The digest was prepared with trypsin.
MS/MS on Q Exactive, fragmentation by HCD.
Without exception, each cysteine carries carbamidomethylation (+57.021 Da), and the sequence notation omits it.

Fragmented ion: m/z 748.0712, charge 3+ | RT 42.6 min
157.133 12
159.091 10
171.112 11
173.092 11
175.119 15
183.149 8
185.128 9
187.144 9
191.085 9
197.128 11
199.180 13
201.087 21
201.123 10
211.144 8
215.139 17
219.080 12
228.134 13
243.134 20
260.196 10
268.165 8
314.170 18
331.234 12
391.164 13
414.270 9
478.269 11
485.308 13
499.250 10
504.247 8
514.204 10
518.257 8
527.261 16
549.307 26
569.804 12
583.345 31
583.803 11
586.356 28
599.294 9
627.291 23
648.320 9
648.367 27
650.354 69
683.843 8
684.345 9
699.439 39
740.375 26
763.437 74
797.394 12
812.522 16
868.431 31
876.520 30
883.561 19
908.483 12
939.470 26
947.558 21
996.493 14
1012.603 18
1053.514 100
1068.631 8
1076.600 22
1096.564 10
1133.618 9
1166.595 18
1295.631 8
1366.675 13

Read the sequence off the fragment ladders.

Precursor m/z = 748.0712, charge = 3+, neutral mass = 2241.192 Da.

y ions read from the C-terminal end; the starting point is water plus a proton (19.018):
y2 260.196: +241.178 = perhaps K + L/I (order unknown)
y3 331.234: +71.038 = A
y4 478.269: +147.035 = M(+15.99)
y5 549.307: +71.038 = A
y6 650.354: +101.047 = T
y7 763.437: +113.083 = L/I
y8 876.520: +113.083 = L/I
y9 947.558: +71.038 = A
y10 1076.600: +129.042 = E
Last y ion to whole peptide (MH+): 1165.60 = a gap (residues unknown)

Stepping through the b ions from the N-terminus, beginning from a proton (1.007):
b2 219.080: +218.073 = perhaps A + M(+15.99), or M + S (order unknown)
b(n) 514.204: +295.124 = a gap (residues unknown)
b(n) 627.291: +113.087 = L/I
b(n) 740.375: +113.084 = L/I
b(n) 797.394: +57.019 = G
b(n) 868.431: +71.037 = A
b(n) 939.470: +71.039 = A
b(n) 996.493: +57.023 = G
b(n) 1053.514: +57.021 = G
b(n) 1166.595: +113.081 = L/I
b(n) 1295.631: +129.036 = E
b(n) 1366.675: +71.044 = A

From these steps alone: [218.073][295.124]LLGAAGGLEALLTAM[Oxidation]A[241.178]. I and L are not distinguished.

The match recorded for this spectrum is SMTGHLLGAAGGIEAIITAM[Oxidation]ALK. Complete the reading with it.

218.073: SM, 218.073 by calculation
295.124: TGH, 295.128 by calculation
241.178: LK, 241.179 by calculation
The whole peptide comes to 2241.186 Da, against 2241.192 measured.

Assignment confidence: very strong
Fragment assignments: y2 = 260.196, y3 = 331.234, y4 = 478.269, y5 = 549.307, y6 = 650.354, y7 = 763.437, y8 = 876.520, y9 = 947.558, y10 = 1076.600, b2 = 219.080, b5 = 514.204, b6 = 627.291, b7 = 740.375, b8 = 797.394, b9 = 868.431, b10 = 939.470, b11 = 996.493, b12 = 1053.514, b12²⁺ = 527.261, b13 = 1166.595, b13²⁺ = 583.803, b14 = 1295.631, b14²⁺ = 648.320, b15 = 1366.675, b15²⁺ = 683.843, y4-CH4SO = 414.270, y5-CH4SO = 485.308, y6-CH4SO = 586.356, y7-CH4SO = 699.439, y8-CH4SO = 812.522, y9-CH4SO = 883.561, y10-CH4SO = 1012.603, b12-H2O²⁺ = 518.257, a2 = 191.085, a6 = 599.294, AI-CO internal = 157.133, LG internal = 171.112, TA internal = 173.092, AI internal = 185.128, IT-CO internal = 187.144, IT-H2O internal = 197.128, EA internal = 201.087, IT internal = 215.139, GGI internal = 228.134, IE internal = 243.134, IEA internal = 314.170, TAM[Oxidation]A internal = 391.164, b15²⁺+i = 684.345